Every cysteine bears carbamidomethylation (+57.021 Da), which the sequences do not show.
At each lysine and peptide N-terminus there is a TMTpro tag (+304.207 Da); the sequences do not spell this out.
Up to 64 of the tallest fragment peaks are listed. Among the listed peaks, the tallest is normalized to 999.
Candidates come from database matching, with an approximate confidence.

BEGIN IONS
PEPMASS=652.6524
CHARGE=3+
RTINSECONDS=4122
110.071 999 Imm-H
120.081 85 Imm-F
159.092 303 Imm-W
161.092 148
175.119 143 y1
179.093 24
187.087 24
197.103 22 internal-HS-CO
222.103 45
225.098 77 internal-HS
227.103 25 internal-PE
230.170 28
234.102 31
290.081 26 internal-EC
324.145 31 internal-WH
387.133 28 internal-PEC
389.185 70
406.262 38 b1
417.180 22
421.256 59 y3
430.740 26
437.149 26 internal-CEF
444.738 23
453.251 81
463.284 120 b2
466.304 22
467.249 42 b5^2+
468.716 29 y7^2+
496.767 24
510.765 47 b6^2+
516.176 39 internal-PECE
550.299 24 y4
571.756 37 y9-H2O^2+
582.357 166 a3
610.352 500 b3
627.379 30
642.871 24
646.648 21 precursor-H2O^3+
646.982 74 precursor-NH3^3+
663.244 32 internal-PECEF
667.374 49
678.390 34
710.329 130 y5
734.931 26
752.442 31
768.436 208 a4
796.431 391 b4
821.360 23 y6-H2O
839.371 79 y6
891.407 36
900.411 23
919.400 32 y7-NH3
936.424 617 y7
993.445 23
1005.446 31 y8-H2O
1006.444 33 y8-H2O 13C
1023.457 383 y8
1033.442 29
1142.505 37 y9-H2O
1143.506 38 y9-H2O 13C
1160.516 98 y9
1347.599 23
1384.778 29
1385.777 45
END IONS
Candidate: TGFWHSPECEFVR
Confidence: high
Mods: only the fixed ones
Error: +1.7 ppm
Matched intensity: 84%
Bonds covered: 11 of 12
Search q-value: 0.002
Source protein: Argininosuccinate synthase (Ass1, P16460)
Observed mass: 1954.935 Da

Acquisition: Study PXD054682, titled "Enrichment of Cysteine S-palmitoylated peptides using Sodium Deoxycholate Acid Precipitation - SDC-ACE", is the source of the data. Species in the dataset: Acyrthosiphon pisum and Mus musculus. Conditions of this sample: material: tissue membrane protein fraction (pooled TMT mix of six tissues); tmt channels: kidney, heart, brain, liver, brown adipose tissue, white adipose tissue (2 replicates each), tissue mixture; extract: SDC-ACE enriched de-palmitoylated peptides; method: TMTpro labelling, high pH RP fractionation, Orbitrap Exploris 480, HCD; fraction: high pH fraction 04. Digestion protease: trypsin. Fragmentation used: HCD.